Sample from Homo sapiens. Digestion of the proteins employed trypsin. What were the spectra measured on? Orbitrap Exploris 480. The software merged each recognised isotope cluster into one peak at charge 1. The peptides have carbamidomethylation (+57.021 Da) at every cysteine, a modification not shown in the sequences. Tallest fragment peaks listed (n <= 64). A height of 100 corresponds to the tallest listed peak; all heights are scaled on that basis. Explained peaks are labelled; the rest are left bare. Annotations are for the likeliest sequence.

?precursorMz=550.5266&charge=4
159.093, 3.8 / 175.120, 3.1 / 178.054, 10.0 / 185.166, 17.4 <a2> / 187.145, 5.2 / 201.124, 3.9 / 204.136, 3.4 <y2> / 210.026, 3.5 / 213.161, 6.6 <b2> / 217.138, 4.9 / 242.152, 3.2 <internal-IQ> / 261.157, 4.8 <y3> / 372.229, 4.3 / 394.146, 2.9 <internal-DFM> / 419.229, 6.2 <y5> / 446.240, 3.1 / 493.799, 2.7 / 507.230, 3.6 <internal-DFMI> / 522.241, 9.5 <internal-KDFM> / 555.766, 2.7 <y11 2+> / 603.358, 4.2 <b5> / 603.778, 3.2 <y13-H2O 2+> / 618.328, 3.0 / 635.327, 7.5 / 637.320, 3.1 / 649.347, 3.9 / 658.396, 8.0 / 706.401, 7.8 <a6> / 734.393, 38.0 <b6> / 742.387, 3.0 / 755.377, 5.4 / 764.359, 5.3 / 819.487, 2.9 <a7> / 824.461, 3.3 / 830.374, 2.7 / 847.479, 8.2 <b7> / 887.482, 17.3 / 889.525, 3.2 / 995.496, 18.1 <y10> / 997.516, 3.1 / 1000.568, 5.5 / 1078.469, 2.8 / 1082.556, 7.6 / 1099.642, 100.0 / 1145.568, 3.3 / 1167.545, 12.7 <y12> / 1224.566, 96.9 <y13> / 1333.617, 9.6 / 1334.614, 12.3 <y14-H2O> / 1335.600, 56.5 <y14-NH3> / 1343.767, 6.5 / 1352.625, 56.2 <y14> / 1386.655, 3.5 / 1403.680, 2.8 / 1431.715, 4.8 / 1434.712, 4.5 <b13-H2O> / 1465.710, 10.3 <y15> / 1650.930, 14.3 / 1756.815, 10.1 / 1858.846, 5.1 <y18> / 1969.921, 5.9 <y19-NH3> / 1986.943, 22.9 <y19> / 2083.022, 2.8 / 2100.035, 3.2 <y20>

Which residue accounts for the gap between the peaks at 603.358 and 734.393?
With a residue mass of 131.040, methionine (M) matches the gap of 131.035.

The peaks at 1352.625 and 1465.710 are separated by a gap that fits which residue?
Peak-to-peak difference 113.085; matches leucine or isoleucine (L/I), residue mass 113.084.

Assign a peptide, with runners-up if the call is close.
VIKDFMIQGGDFTRGDGTGGK (confidence 99%)